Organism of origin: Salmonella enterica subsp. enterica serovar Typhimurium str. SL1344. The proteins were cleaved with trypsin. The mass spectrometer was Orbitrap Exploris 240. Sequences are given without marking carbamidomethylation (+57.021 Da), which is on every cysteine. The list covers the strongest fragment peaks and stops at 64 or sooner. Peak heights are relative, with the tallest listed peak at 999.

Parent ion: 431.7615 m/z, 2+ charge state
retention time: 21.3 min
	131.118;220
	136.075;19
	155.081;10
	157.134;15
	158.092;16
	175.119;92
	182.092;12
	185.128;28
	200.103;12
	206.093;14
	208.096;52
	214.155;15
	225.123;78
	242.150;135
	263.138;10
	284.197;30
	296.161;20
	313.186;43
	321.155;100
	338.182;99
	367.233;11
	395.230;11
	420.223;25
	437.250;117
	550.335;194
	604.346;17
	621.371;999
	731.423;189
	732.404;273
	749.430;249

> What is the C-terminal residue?
Arginine, symbol R.

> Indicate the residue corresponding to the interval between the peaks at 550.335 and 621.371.
Peak-to-peak difference 71.036; matches alanine (A), residue mass 71.037.

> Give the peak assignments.
136.08 -> Imm-Y, 157.13 -> internal-AL-CO, 158.09 -> y1-NH3, 175.12 -> y1, 185.13 -> internal-AL, 200.10 -> internal-QA, 214.16 -> a2, 225.12 -> b2-NH3, 242.15 -> b2, 263.14 -> internal-VY, 284.20 -> internal-ALV, 296.16 -> b3-NH3, 313.19 -> b3, 321.16 -> y2-NH3, 338.18 -> y2, 420.22 -> y3-NH3, 437.25 -> y3, 550.34 -> y4, 604.35 -> y5-NH3, 621.37 -> y5, 732.40 -> y6-NH3, 749.43 -> y6

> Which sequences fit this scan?
LQALVYR (0.99)

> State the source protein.
Peptidoglycan D,D-transpeptidase FtsI (ftsI, A0A718VQD0, Salmonella typhimurium), residues 240 to 246 (shared; other genes: 4).

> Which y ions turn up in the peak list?
y1, y2, y3, y4, y5 and y6.

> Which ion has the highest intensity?
The peak at m/z 621.371 is y5: the last 5 residues (ALVYR), charge 1+.

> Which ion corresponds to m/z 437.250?
The ion observed at m/z 437.250 is y3. It represents the last 3 residues (VYR), charge 1+.